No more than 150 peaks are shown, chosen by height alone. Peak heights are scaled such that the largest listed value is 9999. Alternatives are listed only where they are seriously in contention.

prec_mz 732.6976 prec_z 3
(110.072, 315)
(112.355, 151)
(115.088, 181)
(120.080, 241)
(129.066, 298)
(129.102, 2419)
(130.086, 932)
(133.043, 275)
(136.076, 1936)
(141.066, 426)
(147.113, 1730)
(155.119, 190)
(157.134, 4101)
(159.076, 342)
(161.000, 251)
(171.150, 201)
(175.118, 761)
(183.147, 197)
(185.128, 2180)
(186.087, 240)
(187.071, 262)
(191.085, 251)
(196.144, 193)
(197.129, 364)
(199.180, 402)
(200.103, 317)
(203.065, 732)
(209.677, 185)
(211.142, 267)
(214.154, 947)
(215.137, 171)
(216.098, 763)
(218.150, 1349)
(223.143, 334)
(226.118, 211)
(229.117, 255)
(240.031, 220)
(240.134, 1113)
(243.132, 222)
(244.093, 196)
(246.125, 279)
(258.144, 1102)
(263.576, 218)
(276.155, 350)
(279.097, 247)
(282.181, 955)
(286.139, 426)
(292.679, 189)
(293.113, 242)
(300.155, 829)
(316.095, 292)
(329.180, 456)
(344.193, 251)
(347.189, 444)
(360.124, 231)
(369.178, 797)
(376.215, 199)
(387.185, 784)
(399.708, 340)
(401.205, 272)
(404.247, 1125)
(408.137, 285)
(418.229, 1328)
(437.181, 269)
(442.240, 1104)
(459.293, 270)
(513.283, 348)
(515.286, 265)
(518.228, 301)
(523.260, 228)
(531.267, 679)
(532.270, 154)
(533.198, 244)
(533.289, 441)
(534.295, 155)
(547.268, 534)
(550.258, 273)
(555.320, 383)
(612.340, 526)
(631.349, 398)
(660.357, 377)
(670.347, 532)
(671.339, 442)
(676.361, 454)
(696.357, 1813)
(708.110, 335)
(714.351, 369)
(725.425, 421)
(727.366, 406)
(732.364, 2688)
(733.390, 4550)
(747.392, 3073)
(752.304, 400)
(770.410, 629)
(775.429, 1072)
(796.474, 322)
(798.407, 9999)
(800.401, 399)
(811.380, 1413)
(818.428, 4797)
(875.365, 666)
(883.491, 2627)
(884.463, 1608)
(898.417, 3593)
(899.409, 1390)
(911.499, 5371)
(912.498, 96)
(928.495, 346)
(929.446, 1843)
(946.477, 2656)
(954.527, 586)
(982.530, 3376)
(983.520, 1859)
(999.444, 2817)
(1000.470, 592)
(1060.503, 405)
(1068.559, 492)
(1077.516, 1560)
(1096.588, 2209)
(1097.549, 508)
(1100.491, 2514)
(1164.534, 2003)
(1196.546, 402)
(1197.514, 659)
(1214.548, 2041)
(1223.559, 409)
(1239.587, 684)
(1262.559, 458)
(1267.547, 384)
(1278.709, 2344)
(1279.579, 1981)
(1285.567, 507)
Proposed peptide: ADVIRDQIANTTSDYEKEK
Certainty: secure
Calculated mass: 2195.0706 Da
Error: +0.2 ppm
Share of listed intensity explained: 50%
Bonds covered: 16 of 18
Protein match: Heat shock protein 60A (409384, A0A7M7R753)
Protein positions: 366-384
Taxon: Apis mellifera
Annotated peaks: 129.102 [y1-H2O]; 130.086 [y1-NH3]; 136.076 [immonium Y]; 147.113 [y1]; 157.134 [int IA-CO]; 159.076 [a2]; 185.128 [int IA]; 186.087 [int AN]; 187.071 [b2]; 203.065 [int SD]; 216.098 [int NT]; 244.093 [int DQ]; 258.144 [a3]; 276.155 [y2]; 279.097 [int DY]; 286.139 [b3]; 293.113 [int YE]; 369.178 [int EKE-H2O]; 387.185 [int EKE]; 399.708 [b7²⁺]; 404.247 [y3]; 408.137 [int DYE]; 515.286 [y4-H2O]; 533.289 [y4]; 534.295 [y4 13C]; 555.320 [b5]; 670.347 [b6]; 696.357 [y5]; 770.410 [a7]; 798.407 [b7]; 811.380 [y6]; 883.491 [a8]; 898.417 [y7]; 911.499 [b8]; 912.498 [b8 13C]; 954.527 [a9]; 982.530 [b9]; 999.444 [y8]; 1096.588 [b10]; 1100.491 [y9]; 1196.546 [y10-H2O]; 1197.514 [y10-NH3]; 1214.548 [y10]; 1285.567 [y11]

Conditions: Sampled organism(s): Apis mellifera. Proteolysis was carried out with trypsin. The peptides were measured on Q Exactive.